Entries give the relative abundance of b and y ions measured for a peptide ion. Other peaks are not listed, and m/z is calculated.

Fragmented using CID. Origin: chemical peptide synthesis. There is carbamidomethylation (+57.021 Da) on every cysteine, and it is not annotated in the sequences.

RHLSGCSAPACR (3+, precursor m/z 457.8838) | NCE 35
175.12 (1) <y1>,
247.65 (2) <b4++>,
252.12 (27) <y4++>,
276.16 (3) <b5++>,
287.64 (3) <y5++>,
294.17 (6) <b2>,
331.16 (1) <y6++>,
335.15 (2) <y2>,
356.17 (16) <b6++>,
399.69 (16) <b7++>,
406.19 (7) <y3>,
407.25 (6) <b3>,
411.17 (2) <y7++>,
435.21 (54) <b8++>,
439.68 (8) <y8++>,
483.73 (2) <b9++>,
494.28 (3) <b4>,
503.24 (100) <y4>,
519.25 (2) <b10++>,
539.74 (6) <y10++>,
551.30 (3) <b5>,
574.28 (10) <y5>,
599.27 (6) <b11++>,
661.31 (11) <y6>,
711.34 (3) <b6>,
869.40 (9) <b8>

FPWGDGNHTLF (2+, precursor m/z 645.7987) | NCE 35
245.13 (8) <b2>,
279.17 (9) <y2>,
316.16 (1) <y5++>,
344.67 (1) <y6++>,
380.22 (4) <y3>,
402.19 (2) <y7++>,
430.70 (1) <y8++>,
431.21 (11) <b3>,
456.19 (18) <b8++>,
488.23 (8) <b4>,
506.72 (95) <b9++>,
517.28 (8) <y4>,
523.74 (26) <y9++>,
563.26 (100) <b10++>,
572.26 (61) <y10++>,
603.26 (16) <b5>,
631.32 (16) <y5>,
660.28 (14) <b6>,
688.34 (8) <y6>,
774.32 (5) <b7>,
803.37 (7) <y7>,
860.39 (21) <y8>,
911.38 (17) <b8>,
1012.43 (16) <b9>,
1046.47 (21) <y9>,
1125.51 (13) <b10>,
1143.52 (2) <y10>

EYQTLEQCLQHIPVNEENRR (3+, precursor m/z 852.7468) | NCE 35
409.20 (2) <y6++>,
421.17 (2) <b3>,
445.26 (2) <y3>,
458.73 (2) <y7++>,
507.26 (70) <y8++>,
522.22 (1) <b4>,
563.80 (14) <y9++>,
632.33 (20) <y10++>,
635.30 (3) <b5>,
696.36 (12) <y11++>,
752.90 (13) <y12++>,
764.35 (2) <b6>,
817.39 (4) <y6>,
820.89 (5) <b13++>,
832.92 (26) <y13++>,
896.95 (44) <y14++>,
916.46 (5) <y7>,
961.47 (100) <y15++>,
1013.51 (2) <y8>,
1018.01 (52) <y16++>,
1052.44 (1) <b8>,
1056.49 (1) <b17++>,
1068.53 (75) <y17++>,
1132.56 (21) <y18++>,
1191.56 (2) <b19++>,
1293.58 (1) <b10>,
1430.64 (2) <b11>,
1543.72 (9) <b12>

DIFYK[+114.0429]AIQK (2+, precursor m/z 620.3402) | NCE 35
229.12 (7) <b2>,
275.17 (4) <y2>,
376.19 (13) <b3>,
388.26 (6) <y3>,
432.75 (5) <y6++>,
459.29 (19) <y4>,
506.28 (100) <y7++>,
539.25 (4) <b4>,
547.29 (2) <b8++>,
562.83 (18) <y8++>,
701.43 (29) <y5>,
781.39 (6) <b5>,
852.43 (4) <b6>,
864.49 (28) <y6>,
965.51 (8) <b7>,
1011.56 (18) <y7>,
1093.57 (12) <b8>